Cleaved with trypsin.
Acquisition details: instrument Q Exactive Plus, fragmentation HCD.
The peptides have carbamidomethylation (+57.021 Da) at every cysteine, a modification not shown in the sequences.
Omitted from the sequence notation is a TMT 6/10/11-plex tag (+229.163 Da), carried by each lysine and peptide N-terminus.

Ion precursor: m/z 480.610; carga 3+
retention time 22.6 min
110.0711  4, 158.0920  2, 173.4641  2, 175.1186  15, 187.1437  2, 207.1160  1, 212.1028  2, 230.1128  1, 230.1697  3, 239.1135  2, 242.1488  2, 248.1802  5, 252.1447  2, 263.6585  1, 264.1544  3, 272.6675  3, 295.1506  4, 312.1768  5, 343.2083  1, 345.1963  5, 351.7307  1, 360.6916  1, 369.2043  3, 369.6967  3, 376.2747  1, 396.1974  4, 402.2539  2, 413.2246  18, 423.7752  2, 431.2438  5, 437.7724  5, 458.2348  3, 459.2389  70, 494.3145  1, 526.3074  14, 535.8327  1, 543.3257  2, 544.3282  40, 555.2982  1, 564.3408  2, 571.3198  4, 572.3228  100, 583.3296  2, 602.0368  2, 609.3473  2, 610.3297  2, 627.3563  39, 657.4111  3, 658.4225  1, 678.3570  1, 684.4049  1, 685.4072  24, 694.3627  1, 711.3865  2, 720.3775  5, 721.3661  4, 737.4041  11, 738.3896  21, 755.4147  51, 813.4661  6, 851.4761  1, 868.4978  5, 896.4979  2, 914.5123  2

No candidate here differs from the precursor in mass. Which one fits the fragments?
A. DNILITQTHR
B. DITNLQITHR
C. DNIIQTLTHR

C = DNIIQTLTHR.

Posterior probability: 0.99
Ions assigned:
H immonium 110.0711
y1-NH3 158.0920
y1 175.1186
y3 2+ 207.1160
QT-H2O internal 212.1028
QT internal 230.1128
whole tag 230.1697
TH internal 239.1135
IQ internal 242.1488
y4 2+ 263.6585
y2-NH3 295.1506
y2 312.1768
b1 345.1963
y6-H2O 2+ 369.2043
y6-NH3 2+ 369.6967
y3-NH3 396.1974
y3 413.2246
a2 431.2438
b2 459.2389
y4 526.3074
a3 544.3282
b3-NH3 555.2982
b3 572.3228
y5-H2O 609.3473
y5-NH3 610.3297
y5 627.3563
a4 657.4111
b4 685.4072
y6-H2O 737.4041
y6-NH3 738.3896
y6 755.4147
b5 813.4661
y7-NH3 851.4761
y7 868.4978
b6-H2O 896.4979
b6 914.5123